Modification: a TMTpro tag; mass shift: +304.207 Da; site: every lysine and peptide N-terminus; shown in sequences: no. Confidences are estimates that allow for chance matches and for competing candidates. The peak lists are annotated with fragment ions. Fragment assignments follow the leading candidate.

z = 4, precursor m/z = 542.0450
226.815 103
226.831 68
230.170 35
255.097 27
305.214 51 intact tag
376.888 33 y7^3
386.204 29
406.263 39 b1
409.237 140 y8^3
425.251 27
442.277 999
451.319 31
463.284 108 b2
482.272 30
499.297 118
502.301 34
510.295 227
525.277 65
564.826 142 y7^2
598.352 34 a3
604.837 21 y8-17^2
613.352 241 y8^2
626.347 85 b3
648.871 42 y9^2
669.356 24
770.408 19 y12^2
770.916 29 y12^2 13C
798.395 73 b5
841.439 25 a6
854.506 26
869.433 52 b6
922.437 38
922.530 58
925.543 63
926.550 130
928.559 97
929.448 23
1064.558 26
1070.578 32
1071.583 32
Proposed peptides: {"TGYDGAAPPKGETHR": "99%"}
Elemental formula: C82[13C]14H151N23[15N]4O29 | Calculated monoisotopic mass: 2164.1522 Da | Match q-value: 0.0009 | Measured neutral mass: 2164.151 Da

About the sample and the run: Cleaved with trypsin. Instrument used: Orbitrap Fusion Lumos.